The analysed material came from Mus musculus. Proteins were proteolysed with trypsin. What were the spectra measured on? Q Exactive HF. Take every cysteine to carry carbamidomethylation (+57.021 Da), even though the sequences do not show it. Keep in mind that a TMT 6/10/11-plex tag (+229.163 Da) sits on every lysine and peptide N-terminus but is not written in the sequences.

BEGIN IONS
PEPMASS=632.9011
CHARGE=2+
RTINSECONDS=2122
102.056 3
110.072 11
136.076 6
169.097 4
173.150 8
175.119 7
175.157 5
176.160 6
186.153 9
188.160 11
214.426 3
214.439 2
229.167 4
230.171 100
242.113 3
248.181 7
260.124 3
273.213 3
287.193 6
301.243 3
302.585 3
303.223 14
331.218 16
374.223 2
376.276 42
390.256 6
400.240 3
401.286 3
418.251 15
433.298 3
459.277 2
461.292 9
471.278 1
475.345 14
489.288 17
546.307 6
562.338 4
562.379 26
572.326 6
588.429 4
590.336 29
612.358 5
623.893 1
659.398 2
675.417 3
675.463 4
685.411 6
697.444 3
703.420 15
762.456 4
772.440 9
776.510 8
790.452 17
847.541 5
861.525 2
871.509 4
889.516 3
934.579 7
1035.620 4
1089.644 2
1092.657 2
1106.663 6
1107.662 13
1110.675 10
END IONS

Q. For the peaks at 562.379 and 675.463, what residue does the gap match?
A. The distance between the peaks is 113.084, which fits the residue mass of leucine or isoleucine (L/I), 113.084.

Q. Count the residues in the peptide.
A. Residues: 8.

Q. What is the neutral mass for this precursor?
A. It comes to 1263.788 Da, via (m/z − 1.00728) × 2.

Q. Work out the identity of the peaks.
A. 376.276 y1 +K; 475.345 y2 +V; 562.379 y3 +S; 675.463 y4 +L; 776.510 y5 +T; 847.541 y6 +A; 934.579 y7 +S; 331.218 b1 +T; 418.251 b2 +S; 489.288 b3 +A; 590.336 b4 +T; 703.420 b5 +L; 790.452 b6 +S; 889.516 b7 +V; 459.277 y7-NH3++; 400.240 b2-H2O; 471.278 b3-H2O; 572.326 b4-H2O; 685.411 b5-H2O; 772.440 b6-H2O; 871.509 b7-H2O; 303.223 a1; 390.256 a2; 461.292 a3; 562.338 a4; 762.456 a6; 861.525 a7; 623.893 precursor-H2O++; 242.113 internal SAT-H2O; 260.124 internal SAT; 230.171 cleaved tag

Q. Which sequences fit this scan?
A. TSATLSVK
Confidence in the match: very strong
Not ruled out: none found

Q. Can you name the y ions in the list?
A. y1, y2, y3, y4, y5, y6 and y7.